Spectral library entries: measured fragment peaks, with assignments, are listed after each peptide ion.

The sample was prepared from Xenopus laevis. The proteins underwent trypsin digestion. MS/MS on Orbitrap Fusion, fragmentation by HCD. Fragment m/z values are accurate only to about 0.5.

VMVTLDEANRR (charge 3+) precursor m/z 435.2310
    129.07/398
    136.09/178
    155.07/761
    158.12/174 (y1-NH3)
    175.12/363 (y1)
    187.10/244
    201.10/175
    203.12/776 (a2)
    204.07/112
    211.11/126
    231.10/216 (b2)
    258.33/167
    313.49/86
    314.28/120 (y2-NH3 or y5-H2O^2+)
    321.62/82
    323.31/626 (y5^2+)
    380.93/114 (y6^2+)
    385.33/87
    417.23/101
    437.33/204 (y7^2+)
    487.84/637 (y8^2+)
    488.94/109
    499.18/100 (y4-NH3)
    516.36/110 (y4)
    528.47/109 (y9-H2O^2+)
    537.45/999 (y9^2+)
    538.32/156
    544.51/122 (b5)
    545.35/244
    601.63/149
    602.97/659 (y10^2+)
    603.60/91
    628.35/138 (y5-NH3)
    641.28/232 (b6-H2O)
    642.30/160
    705.29/50
    741.38/65
    743.28/209
    744.24/91
    760.38/47 (y6)
    769.40/60
    800.36/27
    813.41/41
    818.37/55
    856.41/125 (y7-NH3)
    857.35/48 (y7-NH3 M+1)
    873.42/30 (y7)
    914.40/29
    915.39/34
    916.68/26
    917.37/48
    957.45/126 (y8-NH3)
    958.39/88 (y8-NH3 M+1)
    1048.63/26
    1049.49/18
Est. probability: 99%

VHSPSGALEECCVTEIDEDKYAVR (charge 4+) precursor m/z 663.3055
    129.06/572
    130.13/172
    136.10/194 (immonium Y)
    147.03/177
    175.04/191 (y1)
    187.14/191
    203.17/113
    213.13/132
    215.05/182
    231.03/234
    237.10/169 (b2)
    243.07/125
    300.99/111
    309.58/111
    313.14/96
    324.12/241 (b3)
    345.19/110 (y3)
    365.63/205
    400.10/90
    416.98/88
    441.00/112
    447.04/92
    498.20/187 (y8^2+)
    499.30/88
    508.30/193 (y4)
    517.20/150
    554.75/257 (y9^2+)
    566.38/169
    586.56/144
    589.86/145
    636.29/999 (y5 or b7)
    666.02/632
    669.88/637 (y11^2+)
    708.58/220
    720.12/167
    749.36/376 (b8)
    750.59/228
    759.31/251
    760.07/240
    821.33/462
    822.38/284
    878.15/207
    880.05/342
    885.96/356 (b17^2+)
    886.99/250
    920.55/141
    941.46/201 (b18-H2O^2+)
    950.53/196 (b18^2+)
    951.44/181
    995.36/364 (y8)
    996.35/300
    1006.31/58
    1007.39/54
    1008.26/60
    1011.86/92
    1031.84/73
    1072.71/55
    1108.43/184 (y9)
    1109.50/119 (y9 M+1)
    1110.47/80 (b11)
    1237.60/108 (y10)
    1238.56/99
    1338.62/92 (y11)
    1339.62/101
Est. probability: 99%